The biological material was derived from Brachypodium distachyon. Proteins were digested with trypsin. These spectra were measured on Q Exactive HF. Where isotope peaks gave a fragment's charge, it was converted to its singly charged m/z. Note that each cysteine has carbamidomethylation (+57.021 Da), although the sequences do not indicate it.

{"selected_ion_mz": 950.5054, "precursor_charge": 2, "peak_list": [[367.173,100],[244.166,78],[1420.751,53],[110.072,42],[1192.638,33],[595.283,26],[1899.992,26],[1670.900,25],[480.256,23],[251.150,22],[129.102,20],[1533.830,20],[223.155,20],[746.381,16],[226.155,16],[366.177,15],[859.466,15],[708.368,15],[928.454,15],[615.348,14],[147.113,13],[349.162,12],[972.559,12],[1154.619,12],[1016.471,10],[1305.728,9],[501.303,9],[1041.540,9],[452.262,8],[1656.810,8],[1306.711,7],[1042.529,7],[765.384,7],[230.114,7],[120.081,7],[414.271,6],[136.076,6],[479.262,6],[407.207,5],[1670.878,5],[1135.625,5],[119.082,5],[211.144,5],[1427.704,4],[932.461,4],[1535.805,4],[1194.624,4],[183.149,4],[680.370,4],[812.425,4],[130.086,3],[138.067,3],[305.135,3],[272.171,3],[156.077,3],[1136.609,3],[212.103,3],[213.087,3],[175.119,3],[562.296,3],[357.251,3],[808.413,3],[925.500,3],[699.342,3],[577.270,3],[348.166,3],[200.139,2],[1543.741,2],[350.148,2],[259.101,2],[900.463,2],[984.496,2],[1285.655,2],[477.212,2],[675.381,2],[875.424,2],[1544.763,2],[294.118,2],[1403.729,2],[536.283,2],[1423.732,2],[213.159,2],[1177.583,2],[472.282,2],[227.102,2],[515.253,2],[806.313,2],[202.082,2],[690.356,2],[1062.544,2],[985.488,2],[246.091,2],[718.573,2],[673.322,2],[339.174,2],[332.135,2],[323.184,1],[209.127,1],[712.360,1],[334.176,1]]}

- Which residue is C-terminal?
  Lysine [K].

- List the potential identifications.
  TQHIDLGYLLMNSGLPK (prob. 0.99)

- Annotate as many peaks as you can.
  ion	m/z
b3	367.173
y2	244.166
y13	1420.751
H immonium	110.072
y11	1192.638
b5	595.283
p	1899.992
y15	1670.900
b4	480.256
internal-HI	251.150
y1-H2O	129.102
y14	1533.830
internal-HI-CO	223.155
y7	746.381
y2-H2O	226.155
internal-HID	366.177
y8	859.466
b6	708.368
b8	928.454
y6	615.348
y1	147.113
b3-H2O	349.162
y9	972.559
b10	1154.619
y12	1305.728
y5	501.303
b9	1041.540
a4	452.262
b7	765.384
b2	230.114
y4	414.271
Y immonium	136.076
internal-HIDL	479.262
y10	1135.625
internal-LP	211.144
internal-LP-CO	183.149
a6	680.370
y1-NH3	130.086
b10-H2O	1136.609
b2-H2O	212.103
b2-NH3	213.087
y3	357.251
b5-H2O	577.270
b14	1543.741
b3-NH3	350.148
internal-NSG	259.101
a8	900.463
b11	1285.655
y13-NH3	1403.729
internal-NS	202.082
b6-H2O	690.356
internal-MN	246.091
a3	339.174
internal-LGY	334.176

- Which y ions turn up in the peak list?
  y1, y2, y3, y4, y5, y6, y7, y8, y9, y10, y11, y12, y13, y14 and y15.

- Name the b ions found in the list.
  b2, b3, b4, b5, b6, b7, b8, b9, b10, b11 and b14.

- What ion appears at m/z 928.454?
  m/z 928.454 is labelled b8, which refers to the first 8 residues (TQHIDLGY), charge 1+.